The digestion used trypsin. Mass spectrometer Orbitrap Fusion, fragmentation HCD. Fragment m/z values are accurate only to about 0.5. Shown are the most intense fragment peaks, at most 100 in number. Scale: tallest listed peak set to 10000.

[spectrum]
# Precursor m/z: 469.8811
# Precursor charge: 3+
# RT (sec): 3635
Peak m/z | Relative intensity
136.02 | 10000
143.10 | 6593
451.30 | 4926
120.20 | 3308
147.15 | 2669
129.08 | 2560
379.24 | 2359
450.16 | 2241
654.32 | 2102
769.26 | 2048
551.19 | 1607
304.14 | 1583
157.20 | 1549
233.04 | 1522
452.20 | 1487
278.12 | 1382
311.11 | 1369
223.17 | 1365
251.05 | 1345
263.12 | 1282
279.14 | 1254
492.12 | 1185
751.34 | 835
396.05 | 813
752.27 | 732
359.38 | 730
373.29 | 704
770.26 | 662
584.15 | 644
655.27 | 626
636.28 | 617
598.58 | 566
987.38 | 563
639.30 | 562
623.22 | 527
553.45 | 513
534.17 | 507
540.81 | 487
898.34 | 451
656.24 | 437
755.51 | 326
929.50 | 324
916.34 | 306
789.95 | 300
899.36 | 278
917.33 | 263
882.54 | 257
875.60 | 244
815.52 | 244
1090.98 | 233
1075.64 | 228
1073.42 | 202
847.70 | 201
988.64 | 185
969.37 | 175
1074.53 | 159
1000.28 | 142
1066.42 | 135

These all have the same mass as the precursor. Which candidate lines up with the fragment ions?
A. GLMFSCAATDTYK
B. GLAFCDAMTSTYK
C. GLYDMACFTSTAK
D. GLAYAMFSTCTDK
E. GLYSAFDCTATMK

E
The b and y ions that match come to 5 for A, 4 for B, 4 for C, 3 for D and 12 for E.

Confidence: 99%
Peak labels: 136.02 imm(Y) | 143.10 a2 | 120.20 imm(F) | 147.15 y1 | 129.08 y1-H2O | 379.24 y3 | 450.16 y4 | 654.32 y6 | 769.26 y7 | 551.19 y5 | 278.12 y2 | 311.11 b6-H2O^2+ | 492.12 b5 | 751.34 y7-H2O | 770.26 y7 13C | 655.27 y6 13C | 636.28 y6-H2O | 987.38 y9 | 639.30 b6 | 534.17 y5-NH3 | 898.34 y8-H2O | 916.34 y8